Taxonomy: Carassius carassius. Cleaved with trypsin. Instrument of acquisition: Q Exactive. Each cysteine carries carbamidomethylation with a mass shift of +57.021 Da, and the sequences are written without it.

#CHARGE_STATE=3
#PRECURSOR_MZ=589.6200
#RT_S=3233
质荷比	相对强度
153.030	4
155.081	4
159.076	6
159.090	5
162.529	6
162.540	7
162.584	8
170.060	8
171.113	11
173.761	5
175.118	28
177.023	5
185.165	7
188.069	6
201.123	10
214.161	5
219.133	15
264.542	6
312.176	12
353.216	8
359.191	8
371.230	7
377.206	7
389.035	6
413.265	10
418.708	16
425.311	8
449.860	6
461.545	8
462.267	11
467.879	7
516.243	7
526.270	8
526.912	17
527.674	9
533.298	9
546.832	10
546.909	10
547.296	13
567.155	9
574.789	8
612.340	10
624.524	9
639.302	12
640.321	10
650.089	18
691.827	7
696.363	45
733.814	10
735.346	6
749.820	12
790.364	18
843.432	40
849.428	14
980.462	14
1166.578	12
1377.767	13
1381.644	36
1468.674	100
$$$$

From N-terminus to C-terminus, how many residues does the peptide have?
Number of residues: 16.

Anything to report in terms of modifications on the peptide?
None.

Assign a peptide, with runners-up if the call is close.
1. GLQSSQDAHFYALSSR (99%)

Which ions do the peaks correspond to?
171.113 = b2; 175.118 = y1; 201.123 = LS internal; 359.191 = ALSS internal; 462.267 = y4; 526.270 = y9 2+; 533.298 = y5; 639.302 = y11-NH3 2+; 696.363 = y6; 790.364 = y14-NH3 2+; 843.432 = y7; 1381.644 = y12; 1468.674 = y13

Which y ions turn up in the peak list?
y1, y4, y5, y6, y7, y9, y12 and y13.